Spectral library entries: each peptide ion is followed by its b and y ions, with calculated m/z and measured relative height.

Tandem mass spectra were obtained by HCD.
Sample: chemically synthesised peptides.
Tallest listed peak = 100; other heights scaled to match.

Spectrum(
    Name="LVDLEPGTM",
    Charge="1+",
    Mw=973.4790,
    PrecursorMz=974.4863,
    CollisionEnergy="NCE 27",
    mz_values=[150.058,213.160,251.106,308.127,328.187,405.180,441.271,534.223,570.313,825.435],
    intensity_values=[1,3,7,3,17,100,7,4,11,3],
    ann=["y1","b2","y2","y3","b3","y4","b4","y5","b5","b8"]
)

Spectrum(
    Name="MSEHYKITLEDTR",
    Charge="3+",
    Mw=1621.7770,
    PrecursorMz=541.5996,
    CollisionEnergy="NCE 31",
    mz_values=[175.119,219.080,276.167,317.164,367.688,388.673,391.194,445.215,485.181,488.277,495.739,520.236,552.281,569.809,616.803,633.320,638.338,648.245,674.316,702.859,734.368,746.376,776.340,847.452,889.424,975.547,990.471,1138.610],
    intensity_values=[6,7,100,3,2,3,12,9,8,3,7,39,4,6,1,32,18,11,11,7,42,35,10,13,4,7,2,4],
    ann=["y1","b2","y2","y5 2+","y6 2+","b6 2+","y3","b7 2+","b4","y8 2+","b8 2+","y4","b9 2+","y9 2+","b10 2+","y5","y10 2+","b5","b11 2+","y11 2+","y6","y12 2+","b6","y7","b7","y8","b8","y9"]
)

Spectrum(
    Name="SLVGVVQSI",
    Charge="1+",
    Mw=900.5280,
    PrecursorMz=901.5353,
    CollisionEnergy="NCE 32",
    mz_values=[132.102,201.123,219.134,300.192,347.193,357.213,446.261,456.282,545.329,555.350,602.351,683.409,701.419,770.441],
    intensity_values=[8,32,5,22,23,100,11,95,1,21,3,6,4,4],
    ann=["y1","b2","y2","b3","y3","b4","y4","b5","y5","b6","y6","b7","y7","b8"]
)

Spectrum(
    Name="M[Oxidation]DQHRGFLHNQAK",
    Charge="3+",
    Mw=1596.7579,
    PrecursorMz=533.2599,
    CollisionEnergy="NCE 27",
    mz_values=[147.113,501.235,535.796,597.310,604.326,668.355,690.815,725.869,726.333],
    intensity_values=[33,33,33,33,67,100,67,67,100],
    ann=["y1","b8 2+","y9 2+","y5","y10 2+","y11 2+","b11 2+","y12 2+","b12 2+"]
)

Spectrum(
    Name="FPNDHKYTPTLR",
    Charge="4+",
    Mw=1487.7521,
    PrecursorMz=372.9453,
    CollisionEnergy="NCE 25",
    mz_values=[175.119,243.655,245.128,288.203,339.194,367.510,370.180,389.251,439.758,447.902,451.711,474.198,486.303,502.235,508.288,587.351,622.823,750.414],
    intensity_values=[24,51,5,86,4,8,4,78,4,100,5,11,83,20,14,14,18,20],
    ann=["y1","y4 2+","b2","y2","y8 3+","b9 3+","b6 2+","y3","y7 2+","y11 3+","b7 2+","b4","y4","b8 2+","y8 2+","y5","y10 2+","y6"]
)

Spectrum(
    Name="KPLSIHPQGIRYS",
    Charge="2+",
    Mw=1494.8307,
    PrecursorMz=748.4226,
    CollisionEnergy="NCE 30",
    mz_values=[226.155,339.239,410.719,425.214,426.271,451.266,479.249,535.791,538.298,539.355,579.307,595.320,614.370,635.849,676.414,684.375,695.901,723.378,820.431,901.525,957.490,1070.574,1157.606,1270.690,1367.743],
    intensity_values=[9,15,2,4,8,2,6,2,1,21,10,6,7,13,31,79,5,4,100,2,49,12,25,12,10],
    ann=["b2","b3","y7 2+","y3","b4","b8 2+","y8 2+","y9 2+","y4","b5","y10 2+","y5","b11 2+","y11 2+","b6","y12 2+","b12 2+","y6","y7","b8","y8","y9","y10","y11","y12"]
)

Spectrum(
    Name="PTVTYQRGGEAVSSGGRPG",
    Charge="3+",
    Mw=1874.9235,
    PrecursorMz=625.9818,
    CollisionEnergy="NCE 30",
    mz_values=[173.092,199.108,298.176,399.224,423.727,443.236,530.268,545.270,580.788,593.800,617.300,630.323,657.829,716.369,739.361,787.406,789.885,839.419,852.427,889.943,1030.491,1089.532,1160.569,1259.638],
    intensity_values=[11,30,6,4,2,7,13,9,12,9,40,4,11,7,29,6,85,100,3,86,3,2,5,2],
    ann=["y2","b2","b3","b4","b7 2+","y5","y6","b10 2+","b11 2+","y13 2+","y7","b12 2+","y14 2+","y8","y15 2+","y9","y16 2+","y17 2+","b17 2+","y18 2+","y12","b10","b11","b12"]
)

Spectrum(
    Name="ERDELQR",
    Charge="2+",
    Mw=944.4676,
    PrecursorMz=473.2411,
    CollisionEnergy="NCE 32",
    mz_values=[175.119,286.151,303.178,401.178,408.720,416.262,530.221,545.304,643.305,660.331,771.363],
    intensity_values=[67,13,11,22,100,27,28,20,48,41,35],
    ann=["y1","b2","y2","b3","y6 2+","y3","b4","y4","b5","y5","b6"]
)

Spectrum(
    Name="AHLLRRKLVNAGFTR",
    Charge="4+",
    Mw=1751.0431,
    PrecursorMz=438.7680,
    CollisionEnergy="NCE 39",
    mz_values=[175.119,209.103,212.121,276.167,322.187,363.245,374.240,401.260,423.235,424.939,435.271,438.288,477.628,480.257,515.323,544.364,551.294,561.009,601.386,665.337,747.474],
    intensity_values=[60,62,6,68,11,3,3,12,58,1,1,13,2,100,11,10,30,7,33,6,2],
    ann=["y1","b2","y3 2+","y2","b3","b9 3+","b6 2+","b10 3+","y3","b11 3+","b4","b7 2+","y12 3+","y4","y13 3+","b9 2+","y5","y14 3+","b10 2+","y6","b6"]
)

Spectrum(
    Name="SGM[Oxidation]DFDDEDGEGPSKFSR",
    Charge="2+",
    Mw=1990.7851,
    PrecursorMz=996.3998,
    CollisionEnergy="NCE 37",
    mz_values=[145.061,175.119,262.151,292.096,407.123,409.219,482.746,624.346,721.399,778.421,907.463,964.485,1079.512,1208.554,1438.608],
    intensity_values=[13,17,15,7,22,36,8,11,19,100,8,95,38,31,34],
    ann=["b2","y1","y2","b3","b4","y3","y9 2+","y5","y6","y7","y8","y9","y10","y11","y13"]
)